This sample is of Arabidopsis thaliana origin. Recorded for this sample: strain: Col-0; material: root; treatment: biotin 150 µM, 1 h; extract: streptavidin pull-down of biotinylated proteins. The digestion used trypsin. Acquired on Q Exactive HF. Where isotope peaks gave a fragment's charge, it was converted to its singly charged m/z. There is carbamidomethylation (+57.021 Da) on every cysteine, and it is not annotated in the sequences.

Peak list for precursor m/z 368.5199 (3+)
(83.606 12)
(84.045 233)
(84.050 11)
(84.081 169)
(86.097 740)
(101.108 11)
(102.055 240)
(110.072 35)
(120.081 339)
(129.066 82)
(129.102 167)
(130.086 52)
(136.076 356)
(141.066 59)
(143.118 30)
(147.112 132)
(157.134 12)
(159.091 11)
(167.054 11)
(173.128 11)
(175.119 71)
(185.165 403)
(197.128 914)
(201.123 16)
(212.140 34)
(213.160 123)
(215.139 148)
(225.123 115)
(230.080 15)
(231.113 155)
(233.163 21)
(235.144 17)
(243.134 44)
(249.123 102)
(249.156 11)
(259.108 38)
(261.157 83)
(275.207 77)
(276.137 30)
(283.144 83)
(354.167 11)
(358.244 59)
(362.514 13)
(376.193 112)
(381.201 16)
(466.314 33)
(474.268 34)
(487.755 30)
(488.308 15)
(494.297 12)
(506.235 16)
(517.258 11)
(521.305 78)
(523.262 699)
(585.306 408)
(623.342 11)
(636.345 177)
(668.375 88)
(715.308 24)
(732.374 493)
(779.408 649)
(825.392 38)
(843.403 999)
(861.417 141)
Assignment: ELEFYM[Oxidation]KK
Certainty: confident
Modified residues: oxidation on M6
Chemical formula: C51H78N10O15S
Theoretical neutral mass: 1102.5369 Da
Precursor mass error: +0.9 ppm
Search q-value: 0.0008
Fragment matches:
y6-H2O	843.40
Imm-L/I	86.10
y5	732.37
y4	585.31
Imm-Y	136.08
Imm-F	120.08
a1	102.06
Imm-E-H2O	84.05
Imm-K-NH3	84.08
y1-H2O	129.10
a2	215.14
y6	861.42
y1	147.11
b2-H2O	225.12
y5-CH4SO	668.38
y4-CH4SO	521.31
y2	275.21
y3-CH4SO	358.24
y1-NH3	130.09
b2	243.13
y7²⁺	487.76
internal-M[Oxidation]K	276.14
prec-H2O³⁺	362.51
b3-H2O	354.17
Imm-K	101.11